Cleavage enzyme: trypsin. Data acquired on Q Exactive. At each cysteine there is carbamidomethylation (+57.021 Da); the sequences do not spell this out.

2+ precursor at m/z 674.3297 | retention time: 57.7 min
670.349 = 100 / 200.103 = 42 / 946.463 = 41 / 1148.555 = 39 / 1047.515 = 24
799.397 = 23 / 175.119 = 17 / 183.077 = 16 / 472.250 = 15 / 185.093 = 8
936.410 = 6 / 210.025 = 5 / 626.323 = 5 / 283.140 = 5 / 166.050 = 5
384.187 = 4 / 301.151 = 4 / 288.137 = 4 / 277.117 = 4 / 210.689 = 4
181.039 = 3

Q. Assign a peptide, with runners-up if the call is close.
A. AQTTFEPTPAER [confident]

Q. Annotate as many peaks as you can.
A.
* 175.119 = y1+
* 183.077 = b2-NH3+
* 200.103 = b2+
* 277.117 = int(FE)
* 283.140 = b3-H2O+
* 301.151 = b3+
* 384.187 = b4-H2O+
* 472.250 = y4+
* 670.349 = y6+
* 799.397 = y7+
* 946.463 = y8+
* 1047.515 = y9+
* 1148.555 = y10+